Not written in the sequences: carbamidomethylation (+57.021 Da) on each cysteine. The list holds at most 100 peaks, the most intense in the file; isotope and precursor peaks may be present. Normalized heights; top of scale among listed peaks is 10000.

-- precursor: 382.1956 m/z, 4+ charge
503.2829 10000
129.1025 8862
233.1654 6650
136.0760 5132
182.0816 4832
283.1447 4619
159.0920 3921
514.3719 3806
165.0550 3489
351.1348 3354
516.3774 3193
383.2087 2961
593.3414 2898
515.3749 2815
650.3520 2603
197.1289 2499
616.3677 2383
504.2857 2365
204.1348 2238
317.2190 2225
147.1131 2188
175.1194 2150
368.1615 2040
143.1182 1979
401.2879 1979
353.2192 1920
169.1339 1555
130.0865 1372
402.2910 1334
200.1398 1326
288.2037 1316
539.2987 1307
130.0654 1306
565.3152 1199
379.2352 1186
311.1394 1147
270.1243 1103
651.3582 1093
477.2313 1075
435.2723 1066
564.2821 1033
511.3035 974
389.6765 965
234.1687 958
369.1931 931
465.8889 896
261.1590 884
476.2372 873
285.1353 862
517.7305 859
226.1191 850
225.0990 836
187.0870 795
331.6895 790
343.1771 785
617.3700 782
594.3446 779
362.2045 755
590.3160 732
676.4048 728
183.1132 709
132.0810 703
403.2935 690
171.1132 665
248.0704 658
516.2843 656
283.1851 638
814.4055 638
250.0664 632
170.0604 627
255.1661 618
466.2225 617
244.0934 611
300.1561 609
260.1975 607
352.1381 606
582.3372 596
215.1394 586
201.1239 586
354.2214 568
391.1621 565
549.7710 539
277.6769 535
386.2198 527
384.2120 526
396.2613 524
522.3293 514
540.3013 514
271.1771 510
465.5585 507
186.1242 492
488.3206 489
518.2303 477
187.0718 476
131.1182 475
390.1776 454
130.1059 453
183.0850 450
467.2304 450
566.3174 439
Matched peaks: 147.1131 -> y1+ +K; 261.1590 -> y2+ +N; 362.2045 -> y3+ +T; 477.2313 -> y4+ +D; 590.3160 -> y5+ +L; 814.4055 -> y7+ +SH; 476.2372 -> y8++ +H; 549.7710 -> y9++ +F; 129.1025 -> y1-H2O+; 130.0865 -> y1-NH3+; 159.0920 -> W immonium; 130.1059 -> y1-H2O+ iso1
Top hit: LQWFHSHLDTNK
Assignment confidence: fairly confident
Modifications: none | Precursor mass error: +3.9 ppm | Organism: Cricetulus griseus | Precursor neutral mass: 1524.753 Da | Order taken from the database: L1-W3, S6-H7

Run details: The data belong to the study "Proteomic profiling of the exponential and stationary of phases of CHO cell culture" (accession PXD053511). The analysed material came from Cricetulus griseus. Conditions of this sample: strain: CHO-K1GS (non-antibody producing); material: cell pellet; medium: CD FortiCHO with 4 mM L-glutamine; treatment: cycloheximide before harvest; dose: 100 µg/ml for 5 min; time: 96 h (exponential phase). The digestion used trypsin. How were the spectra acquired? On Orbitrap Eclipse, using HCD.